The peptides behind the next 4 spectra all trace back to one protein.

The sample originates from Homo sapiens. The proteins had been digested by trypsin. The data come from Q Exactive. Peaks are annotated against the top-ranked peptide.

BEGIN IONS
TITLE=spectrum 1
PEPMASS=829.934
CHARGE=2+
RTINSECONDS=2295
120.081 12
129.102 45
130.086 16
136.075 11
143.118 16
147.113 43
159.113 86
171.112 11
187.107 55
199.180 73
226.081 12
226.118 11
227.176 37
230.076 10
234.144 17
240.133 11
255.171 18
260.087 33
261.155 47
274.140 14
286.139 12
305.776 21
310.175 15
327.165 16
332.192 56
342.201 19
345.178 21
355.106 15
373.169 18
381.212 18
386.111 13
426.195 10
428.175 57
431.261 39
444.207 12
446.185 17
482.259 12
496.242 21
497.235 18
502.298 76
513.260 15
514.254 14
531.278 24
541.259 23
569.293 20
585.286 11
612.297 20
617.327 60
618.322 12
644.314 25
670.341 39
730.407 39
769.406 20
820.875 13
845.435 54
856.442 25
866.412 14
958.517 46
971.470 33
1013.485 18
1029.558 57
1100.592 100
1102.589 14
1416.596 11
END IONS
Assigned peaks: y1 +K (147.113), y2 +N (261.155), y3 +A (332.192), y4 +V (431.261), y5 +A (502.298), y6 +N(deam) (617.327), y7 +L (730.407), y8 +D (845.435), y9 +L (958.517), y10 +A (1029.558), y11 +A (1100.592), b2 +SV (187.107), b3 +S (274.140), b5 +DG (446.185), y1-H2O (129.102), y1-NH3 (130.086), b5-H2O (428.175), b6-H2O (541.259), b7-H2O (612.297), a2 (159.113), internal GI-CO (143.118), internal GI (171.112), internal SDG (260.087), internal DGI (286.139), internal LDL (342.201), internal SDGI (373.169)
Candidates:
#1 SVSDGIAALDLN(deam)AVANK (confident)

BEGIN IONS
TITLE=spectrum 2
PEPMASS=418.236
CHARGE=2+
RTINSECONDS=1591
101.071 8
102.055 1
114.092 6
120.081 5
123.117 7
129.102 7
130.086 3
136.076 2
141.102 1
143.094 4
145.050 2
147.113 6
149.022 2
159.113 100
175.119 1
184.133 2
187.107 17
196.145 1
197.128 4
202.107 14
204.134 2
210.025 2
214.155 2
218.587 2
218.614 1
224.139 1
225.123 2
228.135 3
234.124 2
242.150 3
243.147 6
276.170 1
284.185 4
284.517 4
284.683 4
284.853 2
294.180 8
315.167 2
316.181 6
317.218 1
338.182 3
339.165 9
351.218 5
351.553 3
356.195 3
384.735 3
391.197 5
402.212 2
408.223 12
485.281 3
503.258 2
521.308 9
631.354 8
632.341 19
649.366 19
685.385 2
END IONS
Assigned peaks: y1 +K (147.113), y2 +F (294.180), y3 +N (408.223), y4 +I (521.308), y5 +Q (649.366), b2 +SV (187.107), b3 +Q (315.167), y1-H2O (129.102), y1-NH3 (130.086), y2-H2O (276.170), y3-NH3 (391.197), y5-NH3 (632.341), a2 (159.113), internal QI-CO (214.155), internal VQ (228.135), internal QI (242.150), internal QIN (356.195), internal QINF (503.258), immonium Q (101.071), immonium F (120.081)
Candidates:
#1 SVQINFK (confident)

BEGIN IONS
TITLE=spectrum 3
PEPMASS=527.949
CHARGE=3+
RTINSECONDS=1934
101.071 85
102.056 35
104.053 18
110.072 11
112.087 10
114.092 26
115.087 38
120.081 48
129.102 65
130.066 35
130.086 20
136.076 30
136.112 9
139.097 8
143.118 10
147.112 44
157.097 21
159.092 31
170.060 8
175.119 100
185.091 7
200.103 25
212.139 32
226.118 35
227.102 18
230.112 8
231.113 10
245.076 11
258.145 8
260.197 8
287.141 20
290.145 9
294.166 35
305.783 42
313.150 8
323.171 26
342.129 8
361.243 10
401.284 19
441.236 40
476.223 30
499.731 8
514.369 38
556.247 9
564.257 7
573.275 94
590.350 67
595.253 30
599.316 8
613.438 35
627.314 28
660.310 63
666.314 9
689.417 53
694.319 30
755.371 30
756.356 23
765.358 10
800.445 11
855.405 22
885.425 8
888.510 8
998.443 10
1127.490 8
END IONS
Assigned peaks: y1 +K (147.112), y2 +L (260.197), y3 +T (361.243), y5 +TQ (590.350), y6 +V (689.417), y8 +AQ (888.510), b5 (595.253), b6 +V (694.319), b7 +A (765.358), y1-H2O (129.102), y1-NH3 (130.086), y7-NH3 (800.445), b2-H2O (226.118), b2-NH3 (227.102), immonium Q (101.071), immonium M (104.053), immonium Y (136.076)
Candidates:
#1 N(deam)KYGMVAQVTQTLK (confident)

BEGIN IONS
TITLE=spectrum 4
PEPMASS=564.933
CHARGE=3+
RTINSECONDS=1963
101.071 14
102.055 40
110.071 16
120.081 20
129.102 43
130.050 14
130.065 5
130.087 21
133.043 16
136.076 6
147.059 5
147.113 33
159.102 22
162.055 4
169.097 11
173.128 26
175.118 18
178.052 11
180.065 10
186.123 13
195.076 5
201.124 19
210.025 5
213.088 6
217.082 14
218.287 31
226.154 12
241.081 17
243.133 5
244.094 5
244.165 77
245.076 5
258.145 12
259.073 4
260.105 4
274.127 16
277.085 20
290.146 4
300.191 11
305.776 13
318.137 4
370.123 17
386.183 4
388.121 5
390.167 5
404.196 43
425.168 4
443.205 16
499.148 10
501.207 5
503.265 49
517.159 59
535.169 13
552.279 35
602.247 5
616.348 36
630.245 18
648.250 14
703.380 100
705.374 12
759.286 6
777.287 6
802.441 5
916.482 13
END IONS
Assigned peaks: y1 +K (147.113), y2 +P (244.165), y3 +C(cam) (404.196), y4 +V (503.265), y5 +L (616.348), y6 +S (703.380), y7 +V (802.441), b4 (535.169), b5 +L (648.250), y1-H2O (129.102), y1-NH3 (130.087), y2-H2O (226.154), y3-H2O (386.183), b2-H2O (241.081), b3-H2O (370.123), b4-H2O (517.159), b5-H2O (630.245), b6-H2O (759.286), a1 (102.055), internal SL-CO (173.128), internal SL (201.124), internal LE (243.133), internal EN (244.094), internal EM(ox)-H2O (259.073), internal VC(cam) (260.105), internal EM(ox) (277.085), internal VSL (300.191), internal EM(ox)L (390.167), immonium C(cam) (133.043)
Candidates:
#1 EEEM(ox)LENVSLVC(cam)PK (confident)

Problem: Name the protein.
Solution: Apolipoprotein B-100 (APOB, P04114).